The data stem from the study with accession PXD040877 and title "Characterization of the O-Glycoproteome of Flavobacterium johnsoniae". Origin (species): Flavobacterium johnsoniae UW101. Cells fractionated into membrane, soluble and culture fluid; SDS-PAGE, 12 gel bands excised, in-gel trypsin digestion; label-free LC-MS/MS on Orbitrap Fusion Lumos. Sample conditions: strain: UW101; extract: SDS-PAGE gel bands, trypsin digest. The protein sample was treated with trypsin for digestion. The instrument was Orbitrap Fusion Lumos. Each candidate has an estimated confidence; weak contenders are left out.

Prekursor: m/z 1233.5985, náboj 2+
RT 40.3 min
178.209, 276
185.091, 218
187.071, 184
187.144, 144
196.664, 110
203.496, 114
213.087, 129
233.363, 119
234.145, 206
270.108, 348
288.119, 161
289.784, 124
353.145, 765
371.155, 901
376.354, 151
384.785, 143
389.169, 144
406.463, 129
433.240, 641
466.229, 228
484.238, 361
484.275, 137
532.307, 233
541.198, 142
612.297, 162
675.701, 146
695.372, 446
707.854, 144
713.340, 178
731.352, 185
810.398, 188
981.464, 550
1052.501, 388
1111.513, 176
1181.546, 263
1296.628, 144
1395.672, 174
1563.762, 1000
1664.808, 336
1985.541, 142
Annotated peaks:
m/z 234.145: y2 +SK
m/z 433.240: y4 +AQ
m/z 532.307: y5 +V
m/z 695.372: y6 +Y
m/z 810.398: y7 +D
m/z 981.464: y9 +GN
m/z 1052.501: y10 +A
m/z 1181.546: y11 +E
m/z 1395.672: y13 +TL
m/z 1563.762: y15 +PA
m/z 1664.808: y16 +T
m/z 187.071: b2 +DA
m/z 288.119: b3 +T
m/z 389.169: b4 +T
m/z 731.352: b7 +IQT
m/z 270.108: b3-H2O
m/z 371.155: b4-H2O
m/z 484.238: b5-H2O
m/z 612.297: b6-H2O
m/z 713.340: b7-H2O
ID: DATTIQTATPATLEAGNDYVAQSK
How sure: 99%
Precursor mass error: -3.9 ppm | Bonds covered: 15 of 23 | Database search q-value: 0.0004 | Source protein: SusC-like TonB-dependent receptor (Fjoh_4814, A5FAF5) | Protein positions: 514-537 | Organism: Flavobacterium johnsoniae | Peptide ends: one end was not made by the enzyme | Order not fixed by the main ion series: D1-A2, I5-T7, P10-A11, T12-L13, G16-N17, A21-Q22, S23-K24